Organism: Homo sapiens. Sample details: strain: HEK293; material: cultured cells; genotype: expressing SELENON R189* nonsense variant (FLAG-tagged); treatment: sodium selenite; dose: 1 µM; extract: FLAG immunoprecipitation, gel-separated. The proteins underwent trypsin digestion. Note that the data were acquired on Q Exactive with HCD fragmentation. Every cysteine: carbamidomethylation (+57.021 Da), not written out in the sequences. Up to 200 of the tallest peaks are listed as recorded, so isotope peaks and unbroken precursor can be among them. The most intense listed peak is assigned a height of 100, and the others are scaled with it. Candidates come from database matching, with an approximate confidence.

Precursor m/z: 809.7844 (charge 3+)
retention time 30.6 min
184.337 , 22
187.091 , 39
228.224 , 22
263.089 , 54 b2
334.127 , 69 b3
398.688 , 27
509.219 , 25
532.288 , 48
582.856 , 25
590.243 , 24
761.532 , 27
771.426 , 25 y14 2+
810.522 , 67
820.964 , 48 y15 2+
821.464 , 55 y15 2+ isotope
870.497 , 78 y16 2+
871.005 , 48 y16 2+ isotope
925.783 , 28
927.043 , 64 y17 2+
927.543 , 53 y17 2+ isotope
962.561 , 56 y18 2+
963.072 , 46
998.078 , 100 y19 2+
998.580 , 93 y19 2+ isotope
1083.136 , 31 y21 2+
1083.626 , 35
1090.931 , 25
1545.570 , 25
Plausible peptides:
1. MMAVAALVVNFSQPVAGRPSLLR	0.90
Chemical formula: C108H183N31O28S2 | Calculated monoisotopic mass: 2426.3290 Da | Precursor error: +1.0 ppm | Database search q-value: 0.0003 | Species: Homo sapiens | Precursor neutral mass: 2426.331 Da | Residues the ladder does not order: N10-R23